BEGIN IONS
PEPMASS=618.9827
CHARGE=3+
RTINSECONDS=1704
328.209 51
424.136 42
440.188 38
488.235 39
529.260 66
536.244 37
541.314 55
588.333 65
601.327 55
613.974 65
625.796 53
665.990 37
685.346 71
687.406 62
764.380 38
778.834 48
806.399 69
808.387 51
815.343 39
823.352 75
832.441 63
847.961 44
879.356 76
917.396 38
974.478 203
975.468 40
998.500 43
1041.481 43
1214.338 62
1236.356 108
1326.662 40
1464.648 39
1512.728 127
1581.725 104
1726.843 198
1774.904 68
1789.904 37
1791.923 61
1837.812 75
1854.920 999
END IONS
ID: KDVDSAYM(+15.99)NKVELQAK
Match confidence: probable
Molecular formula: C79H131N21O28S
Theoretical neutral mass: 1853.9193 Da
Explained intensity: 45%
Backbone bonds with an ion: 5 of 15
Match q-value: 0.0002
Measured neutral mass: 1853.926 Da
Residues whose order the peaks leave open: D4-K10, E12-K16
Ions assigned: y5 at 588.333; b11-NH3^2+ at 625.796; y6 at 687.406; y14^2+ at 806.399; y13 at 1512.728; y15 at 1726.843; parent at 1854.920

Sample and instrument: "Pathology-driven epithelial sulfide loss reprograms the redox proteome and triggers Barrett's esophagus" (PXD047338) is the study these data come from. Organism of origin: Homo sapiens. Recorded for this sample: material: esophageal biopsy. Proteins were proteolysed with trypsin. The spectra were recorded on timsTOF Pro 2.